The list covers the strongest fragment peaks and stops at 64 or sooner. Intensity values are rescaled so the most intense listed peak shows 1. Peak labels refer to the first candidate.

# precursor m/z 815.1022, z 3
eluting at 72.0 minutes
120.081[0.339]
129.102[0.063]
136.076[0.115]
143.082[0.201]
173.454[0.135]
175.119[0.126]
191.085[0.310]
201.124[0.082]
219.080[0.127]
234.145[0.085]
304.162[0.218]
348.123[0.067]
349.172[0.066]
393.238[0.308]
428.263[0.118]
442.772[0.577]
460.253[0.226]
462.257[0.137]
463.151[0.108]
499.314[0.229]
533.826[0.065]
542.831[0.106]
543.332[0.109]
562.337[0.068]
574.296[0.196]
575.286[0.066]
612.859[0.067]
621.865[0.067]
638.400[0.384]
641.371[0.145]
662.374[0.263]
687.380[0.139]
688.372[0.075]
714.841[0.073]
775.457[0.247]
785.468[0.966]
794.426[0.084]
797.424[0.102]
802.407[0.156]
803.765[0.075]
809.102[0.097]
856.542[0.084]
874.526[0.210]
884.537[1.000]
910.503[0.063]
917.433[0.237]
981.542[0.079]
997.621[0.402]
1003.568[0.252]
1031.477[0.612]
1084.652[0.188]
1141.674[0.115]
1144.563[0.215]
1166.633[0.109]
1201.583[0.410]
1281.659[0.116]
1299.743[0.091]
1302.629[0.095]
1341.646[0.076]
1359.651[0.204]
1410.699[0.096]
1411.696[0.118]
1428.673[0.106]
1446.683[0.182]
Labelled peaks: 175.12 = y1, 304.16 = y2, 460.25 = y4, 574.30 = y5, 687.38 = y6, 802.41 = y7, 917.43 = y8, 1031.48 = y9, 1144.56 = y10, 1201.58 = y11, 1302.63 = y12, 1359.65 = y13, 1446.68 = y14, 428.26 = b4, 638.40 = b6, 785.47 = b7, 393.24 = b7(2+), 884.54 = b8, 442.77 = b8(2+), 997.62 = b9, 499.31 = b9(2+), 1084.65 = b10, 542.83 = b10(2+), 1141.67 = b11, 621.87 = b12(2+), 1299.74 = b13, 1341.65 = y13-H2O, 1428.67 = y14-H2O, 714.84 = y14-H2O(2+), 120.08 = b2-NH3(2+), 533.83 = b10-H2O(2+), 562.34 = b11-H2O(2+), 612.86 = b12-H2O(2+), 641.37 = b13-H2O(2+), 856.54 = a8, 809.10 = prec-H2O(3+), 201.12 = int(VT), 543.33 = b10(2+)+i
Likeliest peptide: RVTAPLFVLSGTGLNDDLNGVER, probability 99%
Precursor mass error: -0.8 ppm
Bonds covered: 17 of 22
Observed mass: 2442.285 Da
Order not fixed by the main ion series: R1-A4, P5-L6, G20-V21
Likely interfering peptide: SMEDYEVISILDSK/2 at m/z 814.89, with 219.08 = b2, 234.15 = y2, 348.12 = b3, 349.17 = y3, 462.26 = y4, 463.15 = b4, 662.37 = y6, 775.46 = y7, 874.53 = y8, 1003.57 = y9, 1166.63 = y10, 1281.66 = y11, 1410.70 = y12

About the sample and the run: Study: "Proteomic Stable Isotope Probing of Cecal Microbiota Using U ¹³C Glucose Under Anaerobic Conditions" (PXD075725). Recorded for this sample: organism: mouse cecal microbiota; treatment: 100% U-13C glucose labelling; medium: deoxygenated M9 medium with 0.3 g/L sodium thioglycolate; setting: anaerobic incubation. The peptides come from proteins digested with trypsin. Fragment spectra were generated by HCD and measured on Orbitrap Fusion Lumos.